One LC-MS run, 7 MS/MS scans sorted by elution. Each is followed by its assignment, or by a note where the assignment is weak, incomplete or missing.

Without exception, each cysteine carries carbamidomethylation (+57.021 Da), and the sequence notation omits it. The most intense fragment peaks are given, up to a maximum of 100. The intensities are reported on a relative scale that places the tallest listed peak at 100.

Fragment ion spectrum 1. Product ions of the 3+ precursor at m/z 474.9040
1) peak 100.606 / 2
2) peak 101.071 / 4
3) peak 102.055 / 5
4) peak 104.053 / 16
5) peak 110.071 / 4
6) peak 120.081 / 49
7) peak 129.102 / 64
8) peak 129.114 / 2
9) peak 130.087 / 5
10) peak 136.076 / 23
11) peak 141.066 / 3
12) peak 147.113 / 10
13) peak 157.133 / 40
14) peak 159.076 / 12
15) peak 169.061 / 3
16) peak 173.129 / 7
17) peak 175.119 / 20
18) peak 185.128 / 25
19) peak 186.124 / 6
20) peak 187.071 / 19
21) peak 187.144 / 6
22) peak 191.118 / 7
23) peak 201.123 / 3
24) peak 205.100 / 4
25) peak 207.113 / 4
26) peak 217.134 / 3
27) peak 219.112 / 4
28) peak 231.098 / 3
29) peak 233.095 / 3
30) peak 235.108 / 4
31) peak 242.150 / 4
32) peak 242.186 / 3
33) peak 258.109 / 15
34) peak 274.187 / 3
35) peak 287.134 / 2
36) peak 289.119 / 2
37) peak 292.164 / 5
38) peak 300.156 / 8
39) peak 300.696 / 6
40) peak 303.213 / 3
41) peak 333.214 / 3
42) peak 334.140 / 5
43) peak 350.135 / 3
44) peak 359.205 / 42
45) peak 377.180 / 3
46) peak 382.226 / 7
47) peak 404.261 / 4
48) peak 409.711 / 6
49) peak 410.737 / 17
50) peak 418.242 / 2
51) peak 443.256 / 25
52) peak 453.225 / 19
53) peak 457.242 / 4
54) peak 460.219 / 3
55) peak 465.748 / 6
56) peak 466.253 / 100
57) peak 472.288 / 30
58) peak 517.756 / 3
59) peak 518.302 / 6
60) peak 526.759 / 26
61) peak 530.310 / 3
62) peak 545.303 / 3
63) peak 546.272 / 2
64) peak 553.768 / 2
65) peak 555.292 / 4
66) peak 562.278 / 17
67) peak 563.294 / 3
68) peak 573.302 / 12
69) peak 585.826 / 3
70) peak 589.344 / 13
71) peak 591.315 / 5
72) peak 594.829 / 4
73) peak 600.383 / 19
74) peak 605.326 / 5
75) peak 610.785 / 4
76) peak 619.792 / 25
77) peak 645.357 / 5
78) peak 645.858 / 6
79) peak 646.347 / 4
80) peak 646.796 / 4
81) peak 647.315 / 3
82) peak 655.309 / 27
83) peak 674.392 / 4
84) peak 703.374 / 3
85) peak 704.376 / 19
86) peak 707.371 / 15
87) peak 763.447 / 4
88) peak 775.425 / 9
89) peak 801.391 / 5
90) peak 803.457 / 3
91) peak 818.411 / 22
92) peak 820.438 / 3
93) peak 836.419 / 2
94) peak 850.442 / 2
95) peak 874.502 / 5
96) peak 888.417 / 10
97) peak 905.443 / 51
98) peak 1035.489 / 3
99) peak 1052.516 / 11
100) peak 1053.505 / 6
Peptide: none found

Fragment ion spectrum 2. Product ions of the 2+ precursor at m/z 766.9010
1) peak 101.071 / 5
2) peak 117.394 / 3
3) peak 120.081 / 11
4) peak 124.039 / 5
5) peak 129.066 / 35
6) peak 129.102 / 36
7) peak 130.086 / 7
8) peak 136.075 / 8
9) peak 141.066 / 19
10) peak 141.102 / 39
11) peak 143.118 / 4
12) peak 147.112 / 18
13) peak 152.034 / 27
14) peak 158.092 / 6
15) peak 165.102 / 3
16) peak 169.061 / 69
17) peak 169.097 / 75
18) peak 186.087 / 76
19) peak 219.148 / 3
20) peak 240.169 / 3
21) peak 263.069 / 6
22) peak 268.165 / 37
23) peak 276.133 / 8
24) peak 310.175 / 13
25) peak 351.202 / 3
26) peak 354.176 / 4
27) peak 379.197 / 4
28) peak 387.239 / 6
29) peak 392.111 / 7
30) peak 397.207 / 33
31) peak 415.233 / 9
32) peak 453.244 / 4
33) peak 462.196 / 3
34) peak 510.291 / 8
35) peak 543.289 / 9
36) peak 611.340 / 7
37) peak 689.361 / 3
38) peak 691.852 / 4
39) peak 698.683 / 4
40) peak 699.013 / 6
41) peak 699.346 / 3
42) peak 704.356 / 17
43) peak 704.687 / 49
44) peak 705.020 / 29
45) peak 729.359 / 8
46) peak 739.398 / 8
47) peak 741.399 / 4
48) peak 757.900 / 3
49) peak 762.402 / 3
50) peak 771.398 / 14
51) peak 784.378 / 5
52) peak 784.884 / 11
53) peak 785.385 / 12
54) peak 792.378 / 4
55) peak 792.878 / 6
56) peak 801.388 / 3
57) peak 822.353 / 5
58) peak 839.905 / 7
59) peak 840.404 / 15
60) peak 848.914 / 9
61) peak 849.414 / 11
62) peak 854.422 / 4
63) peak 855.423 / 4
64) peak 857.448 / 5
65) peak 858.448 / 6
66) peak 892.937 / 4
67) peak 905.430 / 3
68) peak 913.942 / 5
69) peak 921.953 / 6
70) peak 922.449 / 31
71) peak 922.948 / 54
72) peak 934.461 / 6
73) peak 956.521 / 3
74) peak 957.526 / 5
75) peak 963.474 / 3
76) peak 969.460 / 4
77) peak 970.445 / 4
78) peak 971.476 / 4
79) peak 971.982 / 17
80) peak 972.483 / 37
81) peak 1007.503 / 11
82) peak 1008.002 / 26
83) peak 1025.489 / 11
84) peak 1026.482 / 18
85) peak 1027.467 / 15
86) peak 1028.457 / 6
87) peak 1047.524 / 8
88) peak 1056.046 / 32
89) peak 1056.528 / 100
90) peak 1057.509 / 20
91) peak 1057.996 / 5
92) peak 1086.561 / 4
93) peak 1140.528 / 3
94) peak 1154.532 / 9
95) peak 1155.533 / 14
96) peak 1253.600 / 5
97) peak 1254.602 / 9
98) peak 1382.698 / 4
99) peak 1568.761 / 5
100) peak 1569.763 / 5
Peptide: unassigned
Part of the spectrum fits: GQPAVFQGEKVEGNDQTISYK [z=3] - y1 147.112, b2 186.087, y2 310.175, b4 354.176, y3 397.207, b5 453.244, y4 510.291, y5 611.340, y6 739.398, y7 854.422, y9 1025.489, y10 1154.532, y11 1253.600

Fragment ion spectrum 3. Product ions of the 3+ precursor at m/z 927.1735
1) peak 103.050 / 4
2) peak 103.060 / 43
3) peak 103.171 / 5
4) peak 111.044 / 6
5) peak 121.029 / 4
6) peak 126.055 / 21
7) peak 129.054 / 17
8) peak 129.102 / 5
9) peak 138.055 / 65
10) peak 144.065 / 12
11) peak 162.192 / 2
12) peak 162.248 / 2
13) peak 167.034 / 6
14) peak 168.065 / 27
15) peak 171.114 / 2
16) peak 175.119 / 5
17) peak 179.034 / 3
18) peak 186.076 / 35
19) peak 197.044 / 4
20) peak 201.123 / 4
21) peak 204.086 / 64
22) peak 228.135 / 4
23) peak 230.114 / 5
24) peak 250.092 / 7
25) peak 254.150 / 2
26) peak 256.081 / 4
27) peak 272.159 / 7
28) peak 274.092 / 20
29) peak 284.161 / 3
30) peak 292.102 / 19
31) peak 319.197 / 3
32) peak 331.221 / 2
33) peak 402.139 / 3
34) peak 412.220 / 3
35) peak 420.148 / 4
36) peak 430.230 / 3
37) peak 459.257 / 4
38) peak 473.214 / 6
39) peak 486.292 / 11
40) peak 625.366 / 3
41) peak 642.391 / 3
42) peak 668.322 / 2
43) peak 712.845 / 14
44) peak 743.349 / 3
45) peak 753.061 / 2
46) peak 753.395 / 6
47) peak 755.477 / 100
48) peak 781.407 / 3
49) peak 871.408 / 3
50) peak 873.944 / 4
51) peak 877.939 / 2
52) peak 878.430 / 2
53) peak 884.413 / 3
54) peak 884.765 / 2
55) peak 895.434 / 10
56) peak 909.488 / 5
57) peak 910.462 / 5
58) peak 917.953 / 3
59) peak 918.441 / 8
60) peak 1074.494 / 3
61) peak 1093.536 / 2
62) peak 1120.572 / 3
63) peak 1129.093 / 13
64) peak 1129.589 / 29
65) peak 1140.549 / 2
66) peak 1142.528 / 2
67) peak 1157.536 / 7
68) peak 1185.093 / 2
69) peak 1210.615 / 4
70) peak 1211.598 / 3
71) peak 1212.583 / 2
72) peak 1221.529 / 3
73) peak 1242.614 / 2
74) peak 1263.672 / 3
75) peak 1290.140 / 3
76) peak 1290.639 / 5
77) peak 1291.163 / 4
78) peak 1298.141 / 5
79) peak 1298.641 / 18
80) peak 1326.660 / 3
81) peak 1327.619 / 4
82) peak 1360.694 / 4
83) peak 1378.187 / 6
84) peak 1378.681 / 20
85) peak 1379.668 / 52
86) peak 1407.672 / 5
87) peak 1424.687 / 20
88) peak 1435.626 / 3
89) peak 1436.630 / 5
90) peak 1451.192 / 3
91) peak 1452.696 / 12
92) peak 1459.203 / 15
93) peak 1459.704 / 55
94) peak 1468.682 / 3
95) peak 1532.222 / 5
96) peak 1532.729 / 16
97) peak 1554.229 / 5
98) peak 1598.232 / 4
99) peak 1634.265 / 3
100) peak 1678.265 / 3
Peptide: no reliable match

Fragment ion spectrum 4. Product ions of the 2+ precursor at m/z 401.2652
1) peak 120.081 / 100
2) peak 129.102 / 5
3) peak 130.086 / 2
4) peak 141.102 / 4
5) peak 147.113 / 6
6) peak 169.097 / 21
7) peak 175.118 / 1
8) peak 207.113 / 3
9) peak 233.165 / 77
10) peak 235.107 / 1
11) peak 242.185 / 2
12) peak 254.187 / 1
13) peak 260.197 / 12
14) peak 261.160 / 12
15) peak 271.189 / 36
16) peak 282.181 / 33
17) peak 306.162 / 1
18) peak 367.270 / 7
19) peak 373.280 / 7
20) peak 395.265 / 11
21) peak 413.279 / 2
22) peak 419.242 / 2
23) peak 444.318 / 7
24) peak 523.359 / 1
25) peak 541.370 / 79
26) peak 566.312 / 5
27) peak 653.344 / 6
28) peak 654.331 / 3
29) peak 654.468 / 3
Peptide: FLPAILK
Match confidence: 95%
PTMs: none
Explained intensity: 92%
Cleavages seen: 5 of 6
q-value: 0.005
Order not fixed by the main ion series: F1-L2
Annotated peaks:
120.081  Imm-F
129.102  y1-H2O
130.086  y1-NH3
141.102  int(PA-CO)
147.113  y1
169.097  int(PA)
233.165  a2
242.185  y2-H2O
260.197  y2
261.160  b2
271.189  y5(2+)
282.181  int(LPA)
373.280  y3
395.265  int(LPAI)
444.318  y4
541.370  y5

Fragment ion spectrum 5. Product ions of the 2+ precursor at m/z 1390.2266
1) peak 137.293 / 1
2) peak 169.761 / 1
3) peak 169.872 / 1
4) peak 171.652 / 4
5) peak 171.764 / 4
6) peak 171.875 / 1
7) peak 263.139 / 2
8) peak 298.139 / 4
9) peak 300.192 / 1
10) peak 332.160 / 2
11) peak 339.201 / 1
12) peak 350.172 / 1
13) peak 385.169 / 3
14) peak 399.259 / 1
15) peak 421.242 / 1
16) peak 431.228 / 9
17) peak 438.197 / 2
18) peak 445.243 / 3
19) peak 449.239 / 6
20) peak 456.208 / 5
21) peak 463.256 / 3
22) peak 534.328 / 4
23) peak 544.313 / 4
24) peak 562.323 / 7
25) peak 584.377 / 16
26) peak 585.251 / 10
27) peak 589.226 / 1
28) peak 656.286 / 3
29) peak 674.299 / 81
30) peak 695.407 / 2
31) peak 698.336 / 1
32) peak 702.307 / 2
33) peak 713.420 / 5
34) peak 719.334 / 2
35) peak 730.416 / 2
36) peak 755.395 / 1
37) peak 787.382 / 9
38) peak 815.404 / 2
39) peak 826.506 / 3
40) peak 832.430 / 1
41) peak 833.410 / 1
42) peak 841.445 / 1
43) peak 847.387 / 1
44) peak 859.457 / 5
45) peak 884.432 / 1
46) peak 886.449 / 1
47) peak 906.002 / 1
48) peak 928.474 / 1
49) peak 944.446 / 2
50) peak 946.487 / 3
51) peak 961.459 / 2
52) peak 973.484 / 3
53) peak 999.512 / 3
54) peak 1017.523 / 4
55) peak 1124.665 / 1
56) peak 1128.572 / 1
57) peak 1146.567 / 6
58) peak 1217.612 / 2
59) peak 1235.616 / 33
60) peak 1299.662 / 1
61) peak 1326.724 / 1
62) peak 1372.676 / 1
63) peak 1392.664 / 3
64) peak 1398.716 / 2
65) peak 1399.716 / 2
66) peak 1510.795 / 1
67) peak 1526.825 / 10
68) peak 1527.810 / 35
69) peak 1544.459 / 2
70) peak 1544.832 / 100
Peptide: no reliable match

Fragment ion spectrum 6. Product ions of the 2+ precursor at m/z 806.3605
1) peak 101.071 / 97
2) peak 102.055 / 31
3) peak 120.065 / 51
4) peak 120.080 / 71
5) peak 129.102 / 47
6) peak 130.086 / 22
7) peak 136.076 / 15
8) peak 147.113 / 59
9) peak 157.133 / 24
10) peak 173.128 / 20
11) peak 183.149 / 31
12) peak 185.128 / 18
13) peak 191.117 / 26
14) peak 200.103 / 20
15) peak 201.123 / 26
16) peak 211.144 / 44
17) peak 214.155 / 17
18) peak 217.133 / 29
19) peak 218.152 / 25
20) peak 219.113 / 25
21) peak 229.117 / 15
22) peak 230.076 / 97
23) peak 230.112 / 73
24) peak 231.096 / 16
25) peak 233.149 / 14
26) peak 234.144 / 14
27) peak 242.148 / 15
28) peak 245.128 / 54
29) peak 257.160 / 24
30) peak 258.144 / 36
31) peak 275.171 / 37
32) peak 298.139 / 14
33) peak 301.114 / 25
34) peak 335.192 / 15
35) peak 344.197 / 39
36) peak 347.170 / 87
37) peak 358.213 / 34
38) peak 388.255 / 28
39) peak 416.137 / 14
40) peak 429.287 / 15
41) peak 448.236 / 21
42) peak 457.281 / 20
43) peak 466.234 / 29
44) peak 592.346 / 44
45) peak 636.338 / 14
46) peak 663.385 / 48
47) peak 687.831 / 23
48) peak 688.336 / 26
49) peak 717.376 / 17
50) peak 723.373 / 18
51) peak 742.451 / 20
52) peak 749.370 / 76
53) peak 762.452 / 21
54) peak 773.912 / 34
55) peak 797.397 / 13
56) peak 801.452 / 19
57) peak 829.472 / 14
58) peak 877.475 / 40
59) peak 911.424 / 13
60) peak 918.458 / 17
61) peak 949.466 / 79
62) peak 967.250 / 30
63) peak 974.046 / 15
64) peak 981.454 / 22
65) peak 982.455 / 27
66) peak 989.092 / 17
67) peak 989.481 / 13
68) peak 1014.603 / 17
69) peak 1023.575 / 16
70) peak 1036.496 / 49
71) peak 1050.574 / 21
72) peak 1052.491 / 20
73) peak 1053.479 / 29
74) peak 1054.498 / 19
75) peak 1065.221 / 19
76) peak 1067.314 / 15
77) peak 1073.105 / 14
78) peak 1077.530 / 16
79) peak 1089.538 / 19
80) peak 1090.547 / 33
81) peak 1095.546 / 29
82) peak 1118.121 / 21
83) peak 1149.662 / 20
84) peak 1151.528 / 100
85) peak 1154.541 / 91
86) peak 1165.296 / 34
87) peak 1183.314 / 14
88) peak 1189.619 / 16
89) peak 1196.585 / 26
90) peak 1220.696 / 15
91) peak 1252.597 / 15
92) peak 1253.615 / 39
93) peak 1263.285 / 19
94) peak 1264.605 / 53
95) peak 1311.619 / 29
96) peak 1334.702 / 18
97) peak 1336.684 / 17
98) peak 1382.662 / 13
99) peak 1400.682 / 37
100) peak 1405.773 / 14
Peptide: no reliable match

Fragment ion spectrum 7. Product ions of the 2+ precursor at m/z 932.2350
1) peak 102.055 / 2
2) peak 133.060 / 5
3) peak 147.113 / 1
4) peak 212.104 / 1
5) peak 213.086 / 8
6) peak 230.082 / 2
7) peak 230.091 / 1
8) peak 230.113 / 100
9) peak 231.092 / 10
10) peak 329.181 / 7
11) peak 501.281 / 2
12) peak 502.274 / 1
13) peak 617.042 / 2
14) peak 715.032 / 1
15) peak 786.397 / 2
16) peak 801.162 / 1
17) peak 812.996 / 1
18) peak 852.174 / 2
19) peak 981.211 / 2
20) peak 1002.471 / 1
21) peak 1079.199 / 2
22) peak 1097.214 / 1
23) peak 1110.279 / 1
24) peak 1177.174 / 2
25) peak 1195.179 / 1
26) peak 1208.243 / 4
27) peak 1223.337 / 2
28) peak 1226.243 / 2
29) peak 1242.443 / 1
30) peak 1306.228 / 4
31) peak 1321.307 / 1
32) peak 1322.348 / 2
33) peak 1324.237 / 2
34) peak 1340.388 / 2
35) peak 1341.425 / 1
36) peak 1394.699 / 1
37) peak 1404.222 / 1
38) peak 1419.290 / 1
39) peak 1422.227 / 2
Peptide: no peptide assigned

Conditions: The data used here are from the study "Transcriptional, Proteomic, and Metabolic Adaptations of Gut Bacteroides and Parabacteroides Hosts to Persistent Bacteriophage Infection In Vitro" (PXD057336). For digestion, trypsin was used. Precursors were fragmented using HCD; instrument: Orbitrap Exploris 480.